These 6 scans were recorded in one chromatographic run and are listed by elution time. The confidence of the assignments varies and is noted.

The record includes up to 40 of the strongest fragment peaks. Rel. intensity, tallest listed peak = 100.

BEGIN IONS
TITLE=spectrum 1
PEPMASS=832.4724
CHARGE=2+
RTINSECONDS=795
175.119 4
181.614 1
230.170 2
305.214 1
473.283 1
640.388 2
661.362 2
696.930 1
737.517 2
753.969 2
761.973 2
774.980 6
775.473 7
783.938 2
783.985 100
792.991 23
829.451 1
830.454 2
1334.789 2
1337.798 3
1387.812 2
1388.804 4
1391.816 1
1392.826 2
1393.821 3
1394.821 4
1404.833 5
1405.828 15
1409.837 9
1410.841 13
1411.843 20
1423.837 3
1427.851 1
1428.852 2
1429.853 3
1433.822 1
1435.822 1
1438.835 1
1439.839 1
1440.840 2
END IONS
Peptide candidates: {"[TMTpro]-K[TMTpro]VS[Phospho]TSGQIR": 0.85}
Marked peaks: y1 at 175.119 | intact tag at 305.214 | y4 at 473.283 | y6 at 661.362 | b1 at 737.517 | y8-H3PO4 at 829.451

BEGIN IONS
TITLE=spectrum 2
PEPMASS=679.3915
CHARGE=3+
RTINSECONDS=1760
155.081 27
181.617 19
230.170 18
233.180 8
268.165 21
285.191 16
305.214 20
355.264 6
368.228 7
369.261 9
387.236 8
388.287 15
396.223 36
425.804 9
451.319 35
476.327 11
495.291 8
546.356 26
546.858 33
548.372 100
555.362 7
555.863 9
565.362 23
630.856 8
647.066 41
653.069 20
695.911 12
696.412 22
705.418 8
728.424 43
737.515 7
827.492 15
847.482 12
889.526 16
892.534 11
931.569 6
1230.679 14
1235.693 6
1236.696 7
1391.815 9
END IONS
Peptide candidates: {"[TMTpro]-K[TMTpro]LTAS[Phospho]PSDPK[TMTpro]": 0.98}
Marked peaks: intact tag at 305.214 | b1++ at 369.261 | b2++ at 425.804 | y1 at 451.319 | b3++ at 476.327 | b5-H3PO4++ at 546.356 | b5-H3PO4++ M+1 at 546.858 | y2 at 548.372 | b8-H3PO4++ at 695.911 | b1 at 737.515 | y5 at 847.482

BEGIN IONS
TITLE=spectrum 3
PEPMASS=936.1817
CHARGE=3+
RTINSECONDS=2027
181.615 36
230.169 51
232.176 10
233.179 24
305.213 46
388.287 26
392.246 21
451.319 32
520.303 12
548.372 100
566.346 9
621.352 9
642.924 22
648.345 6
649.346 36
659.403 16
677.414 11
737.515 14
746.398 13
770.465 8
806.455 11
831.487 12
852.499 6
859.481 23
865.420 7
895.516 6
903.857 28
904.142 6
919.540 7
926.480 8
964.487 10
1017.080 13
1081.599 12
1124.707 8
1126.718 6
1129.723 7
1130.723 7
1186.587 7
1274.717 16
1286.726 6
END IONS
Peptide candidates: {"[TMTpro]-K[TMTpro]K[TMTpro]DEGS[Phospho]YSLEEPK[TMTpro]": 0.90, "[TMTpro]-K[TMTpro]K[TMTpro]DEGSYS[Phospho]LEEPK[TMTpro]": 0.05}
The doubt is over which residue is modified.
Marked peaks (best match): intact tag at 305.213 | y1 at 451.319 | y2 at 548.372 | b3++ at 642.924 | y9-H3PO4++ at 648.345 | y3-H2O at 659.403 | y3 at 677.414 | b1 at 737.515 | b6-H3PO4++ at 770.465 | y4 at 806.455 | b8-H3PO4++ at 895.516 | y5 at 919.540

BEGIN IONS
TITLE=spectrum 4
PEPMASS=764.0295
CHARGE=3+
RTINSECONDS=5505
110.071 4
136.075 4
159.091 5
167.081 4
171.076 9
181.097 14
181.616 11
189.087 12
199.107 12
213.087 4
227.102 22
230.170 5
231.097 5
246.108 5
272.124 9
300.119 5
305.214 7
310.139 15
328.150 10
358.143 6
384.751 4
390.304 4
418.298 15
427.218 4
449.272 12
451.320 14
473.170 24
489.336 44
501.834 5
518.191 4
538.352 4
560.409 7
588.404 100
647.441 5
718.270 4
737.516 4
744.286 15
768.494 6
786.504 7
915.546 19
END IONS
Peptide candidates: {"[TMTpro]-LAVPTEVSTEVPEMDTS[Phospho]T": 0.35, "[TMTpro]-LAVPTEVS[Phospho]TEVPEMDTST": 0.20, "[TMTpro]-LAVPTEVSTEVPEMDT[Phospho]ST": 0.20, "[TMTpro]-LAVPTEVST[Phospho]EVPEMDTST": 0.10}
The doubt is over which residue is modified.
Marked peaks (best match): internal PT-H2O at 181.097 | y2-H3PO4 at 189.087 | internal PT at 199.107 | internal TE-H2O at 213.087 | internal PE at 227.102 | internal TE at 231.097 | intact tag at 305.214 | internal PTE-H2O at 310.139 | internal PTE at 328.150 | internal PEM at 358.143 | a1 at 390.304 | b1 at 418.298 | internal VPTE at 427.218 | internal PEMD at 473.170 | b2 at 489.336 | a3 at 560.409 | b3 at 588.404 | b5-H2O at 768.494 | b5 at 786.504 | b6 at 915.546

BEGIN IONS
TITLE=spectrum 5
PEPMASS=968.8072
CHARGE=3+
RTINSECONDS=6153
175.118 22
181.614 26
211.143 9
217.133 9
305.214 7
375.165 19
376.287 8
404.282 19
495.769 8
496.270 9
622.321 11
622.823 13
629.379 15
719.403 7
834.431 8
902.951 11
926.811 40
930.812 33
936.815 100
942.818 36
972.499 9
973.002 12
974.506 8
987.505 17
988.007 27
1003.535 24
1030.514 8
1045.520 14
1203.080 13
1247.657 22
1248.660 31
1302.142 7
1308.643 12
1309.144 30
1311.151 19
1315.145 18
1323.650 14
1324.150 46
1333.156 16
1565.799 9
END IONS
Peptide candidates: {"[TMTpro]-VWEDRPSS[Phospho]AGSTPFPYNPLIMR": 0.50, "[TMTpro]-VWEDRPS[Phospho]SAGSTPFPYNPLIMR": 0.30, "[TMTpro]-VWEDRPSSAGST[Phospho]PFPYNPLIMR": 0.05}
The doubt is over which residue is modified.
Marked peaks (best match): y1 at 175.118 | intact tag at 305.214 | a1 at 376.287 | b1 at 404.282 | b5++ at 495.769 | b5++ M+1 at 496.270 | b8-H3PO4++ at 622.321 | b8-H3PO4++ M+1 at 622.823 | y5 at 629.379 | b3 at 719.403 | b4 at 834.431 | y8 at 1003.535 | y10 at 1247.657 | y10 M+1 at 1248.660

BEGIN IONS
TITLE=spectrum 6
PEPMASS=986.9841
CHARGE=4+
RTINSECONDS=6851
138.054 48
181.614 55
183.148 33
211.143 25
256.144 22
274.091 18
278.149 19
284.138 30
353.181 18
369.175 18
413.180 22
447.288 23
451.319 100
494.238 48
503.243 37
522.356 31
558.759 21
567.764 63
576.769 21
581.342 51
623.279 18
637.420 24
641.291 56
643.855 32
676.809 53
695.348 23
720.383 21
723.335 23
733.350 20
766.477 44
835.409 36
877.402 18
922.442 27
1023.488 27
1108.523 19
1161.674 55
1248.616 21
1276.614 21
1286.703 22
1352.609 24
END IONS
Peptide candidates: {"[TMTpro]-AASGEDSTEEALAAAAAPWEGGPVPGVDTS[Phospho]PFAK[TMTpro]": 0.75, "[TMTpro]-AASGEDSTEEALAAAAAPWEGGPVPGVDT[Phospho]SPFAK[TMTpro]": 0.15}
The doubt is over which residue is modified.
Marked peaks (best match): internal PGVD at 369.175 | internal PWE at 413.180 | b2 at 447.288 | y1 at 451.319 | y2 at 522.356 | b5 at 720.383 | y4 at 766.477 | b6 at 835.409 | b7 at 922.442 | b8 at 1023.488 | y8 at 1248.616 | b11 at 1352.609

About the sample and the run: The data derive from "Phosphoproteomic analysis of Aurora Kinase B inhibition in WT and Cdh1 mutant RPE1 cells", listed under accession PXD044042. The sample originates from Homo sapiens. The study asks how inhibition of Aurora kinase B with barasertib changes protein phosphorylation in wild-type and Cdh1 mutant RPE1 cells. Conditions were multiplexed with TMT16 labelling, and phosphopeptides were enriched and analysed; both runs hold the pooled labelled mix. Recorded for this sample: strain: RPE1; material: cells; tmt mix: wild type and Cdh1 mutant, barasertib and untreated. The enzyme used for digestion was trypsin. Run on Orbitrap Eclipse, fragmented with HCD.